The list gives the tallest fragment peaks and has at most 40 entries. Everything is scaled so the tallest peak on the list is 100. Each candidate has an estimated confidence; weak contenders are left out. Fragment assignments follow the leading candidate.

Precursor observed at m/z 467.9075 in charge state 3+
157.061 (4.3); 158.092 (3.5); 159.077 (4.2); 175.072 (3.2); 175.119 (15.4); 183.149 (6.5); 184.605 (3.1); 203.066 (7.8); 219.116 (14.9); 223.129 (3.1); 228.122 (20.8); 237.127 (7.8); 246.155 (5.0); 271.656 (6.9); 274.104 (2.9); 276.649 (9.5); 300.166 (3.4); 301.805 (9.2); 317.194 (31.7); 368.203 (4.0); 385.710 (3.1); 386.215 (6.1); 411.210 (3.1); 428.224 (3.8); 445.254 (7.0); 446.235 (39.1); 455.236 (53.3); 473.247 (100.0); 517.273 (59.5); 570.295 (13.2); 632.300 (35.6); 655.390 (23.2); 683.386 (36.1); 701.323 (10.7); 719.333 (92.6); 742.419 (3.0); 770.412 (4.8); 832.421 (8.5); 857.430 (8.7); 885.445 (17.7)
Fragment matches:
175.119: y1 +R
246.155: y2 +A
317.194: y3 +A
446.235: y4 +E
517.273: y5 +A
632.300: y6 +D
719.333: y7 +S
832.421: y8 +L
386.215: b3 +RQT
473.247: b4 +S
237.127: b4++
570.295: b5 +P
683.386: b6 +L
770.412: b7 +S
385.710: b7++
885.445: b8 +D
158.092: y1-NH3
300.166: y3-NH3
428.224: y4-H2O
701.323: y7-H2O
368.203: b3-H2O
184.605: b3-H2O++
455.236: b4-H2O
228.122: b4-H2O++
276.649: b5-H2O++
445.254: a4
655.390: a6
742.419: a7
175.072: int(SD-CO)
203.066: int(SD)
274.104: int(SDA)
Sequences that fit: {"RQTSPLSDAEAAR": 0.99}
Calculated mass: 1400.7008 Da
Precursor mass error: -0.1 ppm
Species: Sordaria macrospora
Neutral mass: 1400.701 Da
Order taken from the database: R1-T3

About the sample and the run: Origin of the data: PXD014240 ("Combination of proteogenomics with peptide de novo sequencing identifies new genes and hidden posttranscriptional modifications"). Sample origin: Sordaria macrospora. Conditions of this sample: strain: R19027 (wild type); genotype: wild type; genome: PRJNA391581; material: mycelium; time: 7 days; medium: BMM liquid medium; method: trypsin digestion, pH 8. The sample was digested using trypsin.